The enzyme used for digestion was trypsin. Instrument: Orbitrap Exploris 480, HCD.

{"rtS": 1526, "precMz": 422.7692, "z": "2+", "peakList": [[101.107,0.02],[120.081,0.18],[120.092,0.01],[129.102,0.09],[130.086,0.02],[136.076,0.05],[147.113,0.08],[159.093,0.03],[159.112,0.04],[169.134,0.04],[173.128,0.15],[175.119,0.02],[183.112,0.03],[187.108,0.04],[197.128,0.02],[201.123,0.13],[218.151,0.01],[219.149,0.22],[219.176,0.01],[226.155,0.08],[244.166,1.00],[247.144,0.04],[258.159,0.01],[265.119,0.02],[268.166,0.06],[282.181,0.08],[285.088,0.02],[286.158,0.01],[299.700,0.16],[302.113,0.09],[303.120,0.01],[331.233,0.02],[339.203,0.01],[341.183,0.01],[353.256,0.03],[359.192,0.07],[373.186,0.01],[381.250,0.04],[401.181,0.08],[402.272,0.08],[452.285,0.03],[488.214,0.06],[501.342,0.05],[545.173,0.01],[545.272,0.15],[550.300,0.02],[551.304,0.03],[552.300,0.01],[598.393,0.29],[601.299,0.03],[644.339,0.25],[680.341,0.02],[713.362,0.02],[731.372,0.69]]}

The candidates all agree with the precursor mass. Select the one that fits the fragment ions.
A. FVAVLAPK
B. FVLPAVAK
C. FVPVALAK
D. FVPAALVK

C: FVPVALAK.

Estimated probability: 0.99
Fragment ions: 101.107 is K immonium; 120.081 is F immonium; 129.102 is y1-H2O; 130.086 is y1-NH3; 147.113 is y1; 201.123 is y2-NH3; 218.151 is y2; 219.149 is a2; 247.144 is b2; 268.166 is internal PVA; 299.700 is y6 2+; 331.233 is y3; 381.250 is internal PVAL; 402.272 is y4; 452.285 is internal PVALA; 501.342 is y5; 598.393 is y6
Probably mixed in: ISVWDPK/2 at m/z 422.73, with 244.166 is y2; 359.192 is y3; 545.272 is y4; 601.299 is b5; 644.339 is y5; 731.372 is y6